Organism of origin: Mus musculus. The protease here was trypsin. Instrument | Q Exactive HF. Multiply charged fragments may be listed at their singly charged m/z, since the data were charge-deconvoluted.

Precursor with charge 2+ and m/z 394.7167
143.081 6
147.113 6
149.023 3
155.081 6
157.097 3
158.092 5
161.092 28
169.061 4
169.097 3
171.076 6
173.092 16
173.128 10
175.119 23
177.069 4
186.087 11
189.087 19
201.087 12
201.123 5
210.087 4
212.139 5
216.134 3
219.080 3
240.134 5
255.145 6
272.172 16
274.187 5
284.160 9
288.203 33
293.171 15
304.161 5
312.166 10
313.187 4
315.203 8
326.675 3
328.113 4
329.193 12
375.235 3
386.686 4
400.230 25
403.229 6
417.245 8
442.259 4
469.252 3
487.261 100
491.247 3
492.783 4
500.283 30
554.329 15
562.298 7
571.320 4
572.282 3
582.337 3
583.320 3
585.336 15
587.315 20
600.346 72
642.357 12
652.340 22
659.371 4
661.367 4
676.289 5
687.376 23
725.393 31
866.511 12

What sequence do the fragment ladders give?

For the precursor at m/z 394.7167 in charge state 2+, the neutral mass is 787.419 Da.

The y ions, taken from the C-terminus, build up from water plus a proton (19.018):
y1 175.119: +156.101 = R
y2 272.172: +97.053 = P
y3 329.193: +57.021 = G
y4 400.230: +71.037 = A
y5 487.261: +87.031 = S
y6 600.346: +113.085 = L/I
y7 687.376: +87.030 = S
Delta mass, final y ion to intact peptide (MH+): 101.05 = T

The peptide comes out as TSLSAGPR, calculated mass 787.419 Da. Telling L from I takes more than these masses.

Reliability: 0.99
Assigned peaks: y1 175.119; y2 272.172; y3 329.193; y4 400.230; y5 487.261; y6 600.346; y7 687.376; b2 189.087; y1-NH3 158.092; y2-NH3 255.145; y3-NH3 312.166; y5-H2O 469.252; y6-H2O 582.337; y6-NH3 583.320; b2-H2O 171.076; b3-H2O 284.160; a2 161.092; internal GP 155.081; internal SL-CO 173.128; internal SL 201.123